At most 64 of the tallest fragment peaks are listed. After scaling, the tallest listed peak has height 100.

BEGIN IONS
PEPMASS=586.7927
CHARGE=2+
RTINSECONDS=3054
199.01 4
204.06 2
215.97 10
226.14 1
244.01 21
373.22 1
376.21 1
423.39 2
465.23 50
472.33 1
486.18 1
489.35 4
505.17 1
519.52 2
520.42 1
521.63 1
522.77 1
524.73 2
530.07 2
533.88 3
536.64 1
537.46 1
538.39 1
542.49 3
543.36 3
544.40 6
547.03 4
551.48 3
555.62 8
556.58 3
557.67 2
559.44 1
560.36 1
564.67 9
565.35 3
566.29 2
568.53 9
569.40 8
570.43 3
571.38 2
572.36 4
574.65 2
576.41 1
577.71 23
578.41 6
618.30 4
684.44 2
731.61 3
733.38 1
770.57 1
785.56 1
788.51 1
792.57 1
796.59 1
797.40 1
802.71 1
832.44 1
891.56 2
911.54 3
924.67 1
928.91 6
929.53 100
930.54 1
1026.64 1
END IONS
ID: [+57.0215]-GEPTLELNDK
Estimated probability: 0.80
Alternatives: another sequence or form (0.20)
Interpreted peaks: y4 = 489.35, y5 = 618.30, y6 = 731.61, y8 = 929.53, y8++ = 465.23, b2 = 244.01, b6 = 684.44, a2 = 215.97, p-H2O++ = 577.71, y8 iso1 = 930.54

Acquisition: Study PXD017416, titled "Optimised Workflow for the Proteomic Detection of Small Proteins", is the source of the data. Source organism: Bacillus subtilis subsp. subtilis str. 168. Recorded for this sample: strain: 168 trp+; material: cells; extract: Lys-C digest; method: LTQ Orbitrap Elite, CID. The peptide ions were fragmented by CID. Expect fragment mass errors of up to 0.5 m/z.